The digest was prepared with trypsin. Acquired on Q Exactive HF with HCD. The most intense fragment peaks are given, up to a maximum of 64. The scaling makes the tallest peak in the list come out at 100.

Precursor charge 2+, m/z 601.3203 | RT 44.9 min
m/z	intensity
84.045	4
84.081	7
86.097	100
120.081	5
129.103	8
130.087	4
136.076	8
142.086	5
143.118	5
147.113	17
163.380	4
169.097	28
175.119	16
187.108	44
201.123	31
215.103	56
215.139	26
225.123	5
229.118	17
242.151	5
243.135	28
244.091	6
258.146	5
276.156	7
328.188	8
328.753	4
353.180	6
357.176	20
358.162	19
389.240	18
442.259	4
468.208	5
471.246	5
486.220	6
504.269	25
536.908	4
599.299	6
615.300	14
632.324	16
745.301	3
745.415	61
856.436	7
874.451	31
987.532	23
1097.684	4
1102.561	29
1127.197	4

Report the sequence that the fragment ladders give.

Taking the precursor at m/z 601.3203 with its charge of 2+, we get a neutral mass of 1200.626 Da.

y ladder (C-terminus first), start = water + proton (19.018):
y1 147.113: +128.095 = K
y2 276.156: +129.043 = E
y3 389.240: +113.084 = L/I
y4 504.269: +115.029 = D
y5 632.324: +128.055 = Q
y6 745.415: +113.091 = L/I
y7 874.451: +129.036 = E
y8 987.532: +113.081 = L/I
y9 1102.561: +115.029 = D
From the last y ion up to MH+: 99.07 = V

Series: b; read from: N-terminus; start: a proton (1.007):
b2 215.103: +214.096 = possibly D + V (order not shown)
b3 328.188: +113.085 = L/I

The match is the peptide VDLELQDLEK. Its calculated mass is 1200.624 Da. The masses do not tell L from I, so that choice is not read from the ladders.

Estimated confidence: very high
Marked peaks: 147.113 -> y1; 276.156 -> y2; 389.240 -> y3; 504.269 -> y4; 632.324 -> y5; 745.415 -> y6; 874.451 -> y7; 987.532 -> y8; 1102.561 -> y9; 215.103 -> b2; 328.188 -> b3; 129.103 -> y1-18; 130.087 -> y1-17; 258.146 -> y2-18; 615.300 -> y5-17; 856.436 -> y7-18; 187.108 -> a2; 201.123 -> internal DL-28; 215.139 -> internal LE-28; 225.123 -> internal LE-18; 229.118 -> internal DL; 242.151 -> internal LQ; 243.135 -> internal LE; 244.091 -> internal QD; 357.176 -> internal LQD; 358.162 -> internal DLE; 471.246 -> internal DLEL; 486.220 -> internal ELQD; 84.045 -> immonium E-18; 84.081 -> immonium K-17; 86.097 -> immonium L/I